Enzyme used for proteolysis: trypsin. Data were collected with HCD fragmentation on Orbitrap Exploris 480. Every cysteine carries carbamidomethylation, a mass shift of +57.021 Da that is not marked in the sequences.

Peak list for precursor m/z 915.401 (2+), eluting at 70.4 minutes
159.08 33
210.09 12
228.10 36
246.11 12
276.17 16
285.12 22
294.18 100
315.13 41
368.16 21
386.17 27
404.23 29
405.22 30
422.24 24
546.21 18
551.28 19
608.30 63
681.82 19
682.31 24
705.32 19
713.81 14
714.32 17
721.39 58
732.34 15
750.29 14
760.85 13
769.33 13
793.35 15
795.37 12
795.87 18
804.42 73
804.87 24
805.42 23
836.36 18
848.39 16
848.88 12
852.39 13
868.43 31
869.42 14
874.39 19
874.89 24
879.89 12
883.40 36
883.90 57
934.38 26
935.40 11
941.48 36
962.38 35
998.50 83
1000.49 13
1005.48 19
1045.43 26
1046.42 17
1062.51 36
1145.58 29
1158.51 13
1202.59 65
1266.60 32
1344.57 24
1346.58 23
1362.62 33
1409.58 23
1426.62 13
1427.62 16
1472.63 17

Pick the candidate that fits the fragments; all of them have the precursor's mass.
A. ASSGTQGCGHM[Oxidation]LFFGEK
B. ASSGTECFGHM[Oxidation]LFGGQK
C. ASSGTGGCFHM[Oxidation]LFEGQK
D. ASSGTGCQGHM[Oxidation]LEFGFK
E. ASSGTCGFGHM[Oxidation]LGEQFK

Option E. b and y ions matched: 6 for A, 6 for B, 11 for C, 7 for D and 16 for E.

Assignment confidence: confident
Fragment assignments:
b2: 159.08
b3-H2O: 228.10
b3: 246.11
y2-H2O: 276.17
b4-H2O: 285.12
y2: 294.18
internal-GEQ: 315.13
b5-H2O: 386.17
y3-H2O: 404.23
y3-NH3: 405.22
y3: 422.24
b11-H2O++: 546.21
y4: 551.28
y5: 608.30
y12-CH4SO++: 681.82
y12-CH4SO++ isotope: 682.31
y12++: 713.81
y12++ isotope: 714.32
y6: 721.39
b8-H2O: 750.29
y7-CH4SO: 804.42
y15++: 836.36
y7: 868.43
y16++: 879.89
precursor-CH4SO++: 883.40
precursor-CH4SO++ isotope: 883.90
a10: 934.38
y8-CH4SO: 941.48
b10: 962.38
y8: 1005.48
y9: 1062.51
y10-CH4SO: 1145.58
b12-CH4SO: 1158.51
y11: 1266.60
b14-CH4SO: 1344.57
y12-CH4SO: 1362.62
y12: 1426.62
y12 isotope: 1427.62
b15-CH4SO: 1472.63